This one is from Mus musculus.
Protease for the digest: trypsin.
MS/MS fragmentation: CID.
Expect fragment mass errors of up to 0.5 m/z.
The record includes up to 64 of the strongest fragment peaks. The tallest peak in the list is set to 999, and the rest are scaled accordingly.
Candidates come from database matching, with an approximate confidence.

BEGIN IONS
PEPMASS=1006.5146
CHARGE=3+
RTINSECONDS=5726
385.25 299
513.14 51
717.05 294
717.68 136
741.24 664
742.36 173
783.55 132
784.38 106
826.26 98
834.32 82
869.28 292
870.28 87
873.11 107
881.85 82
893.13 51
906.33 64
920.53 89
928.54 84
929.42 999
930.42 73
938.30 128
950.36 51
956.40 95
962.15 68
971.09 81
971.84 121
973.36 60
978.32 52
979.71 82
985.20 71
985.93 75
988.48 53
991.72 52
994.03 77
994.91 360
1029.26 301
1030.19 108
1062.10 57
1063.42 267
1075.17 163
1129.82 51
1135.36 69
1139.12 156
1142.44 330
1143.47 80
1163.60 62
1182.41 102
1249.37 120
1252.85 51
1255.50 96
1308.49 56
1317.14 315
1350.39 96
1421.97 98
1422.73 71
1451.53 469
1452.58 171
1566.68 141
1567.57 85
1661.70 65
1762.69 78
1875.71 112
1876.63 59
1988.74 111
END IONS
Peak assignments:
ion	m/z
y3 +PLR	385.25
y4 +Q	513.14
y6 +PM	741.24
y7 +Q	869.28
y8 +C(cam)	1029.26
y9 +I	1142.44
y10 +I	1255.50
y13 +PLT	1566.68
y13 2+	783.55
y14 2+ +T	834.32
y17 2+ +GET	978.32
b5	893.13
b6 +G	950.36
b7 +L	1063.42
b9 +GE	1249.37
b10 +T	1350.39
b11 +T	1451.53
b13 +PL	1661.70
b14 +T	1762.69
b14 2+	881.85
b15 +I	1875.71
b15 2+	938.30
b16 +I	1988.74
b16 2+	994.91
b17 2+ +C(cam)	1075.17
b18 2+ +Q	1139.12
b20 2+ +PM	1252.85
b21 2+ +Q	1317.14
b23 2+ +PL	1421.97
b14-H2O 2+	873.11
b15-H2O 2+	929.42
b16-H2O 2+	985.93
b18-H2O 2+	1129.82
y6 M+1	742.36
y7 M+1	870.28
y8 M+1	1030.19
y9 M+1	1143.47
b11 M+1	1452.58
y13 M+1	1567.57
b15 M+1	1876.63
ID: (tmt)-QYEDQGLGETTPLTIIC(cam)QPMQPLR
Confidence in the match: near certain
PTMs: a TMT 6/10/11-plex tag on the N-terminus and carbamidomethylation on C17; Matched intensity: 77%; Bond coverage: 15 of 23; Protein's organism: Mus musculus; Order not fixed by the main ion series: Q1-Q5, G8-E9, P12-L13, P19-M20, P22-L23